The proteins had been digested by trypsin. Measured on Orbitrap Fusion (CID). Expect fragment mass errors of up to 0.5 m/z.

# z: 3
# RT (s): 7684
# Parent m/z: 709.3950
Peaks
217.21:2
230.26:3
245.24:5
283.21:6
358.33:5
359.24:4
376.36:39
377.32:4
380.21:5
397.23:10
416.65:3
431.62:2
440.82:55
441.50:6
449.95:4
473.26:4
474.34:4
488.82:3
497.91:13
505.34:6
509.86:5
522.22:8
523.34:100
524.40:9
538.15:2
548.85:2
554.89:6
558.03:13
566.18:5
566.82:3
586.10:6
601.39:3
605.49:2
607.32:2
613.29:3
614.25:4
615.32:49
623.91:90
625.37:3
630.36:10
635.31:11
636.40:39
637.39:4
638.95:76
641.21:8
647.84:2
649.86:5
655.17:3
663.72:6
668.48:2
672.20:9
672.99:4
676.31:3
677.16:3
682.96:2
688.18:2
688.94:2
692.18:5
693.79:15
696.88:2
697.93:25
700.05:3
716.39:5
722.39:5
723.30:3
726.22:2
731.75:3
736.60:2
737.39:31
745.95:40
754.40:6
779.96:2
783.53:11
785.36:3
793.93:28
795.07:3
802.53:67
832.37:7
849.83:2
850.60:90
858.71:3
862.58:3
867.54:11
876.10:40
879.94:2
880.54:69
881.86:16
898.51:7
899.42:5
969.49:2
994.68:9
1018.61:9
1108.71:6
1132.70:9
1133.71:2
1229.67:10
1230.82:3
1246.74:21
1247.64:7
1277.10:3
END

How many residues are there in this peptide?
14 residues long.

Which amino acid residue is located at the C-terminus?
Residue: lysine (K).

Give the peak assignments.
376.36,y1 +K(+229.16)
523.34,y2 +F
636.40,y3 +L
783.53,y4 +F
880.54,y5 +P
440.82,y5 2+
994.68,y6 +N
497.91,y6 2+
1108.71,y7 +N
554.89,y7 2+
638.95,y9 2+ +PA
522.22,b2 +(+229.16)-EY
635.31,b3 +L
722.39,b4 +S
850.60,b5 +Q
1018.61,b7 +PA
1132.70,b8 +N
1246.74,b9 +N
623.91,b9 2+
672.20,b10 2+ +P
745.95,b11 2+ +F
802.53,b12 2+ +L
876.10,b13 2+ +F
558.03,b8-H2O 2+
1229.67,b9-NH3
377.32,y1 isotope
524.40,y2 isotope
637.39,y3 isotope
1133.71,b8 isotope
1230.82,b9-NH3 isotope
1247.64,b9 isotope

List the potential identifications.
1. (+229.16)-EYLSQPANNPFLFK(+229.16)	0.99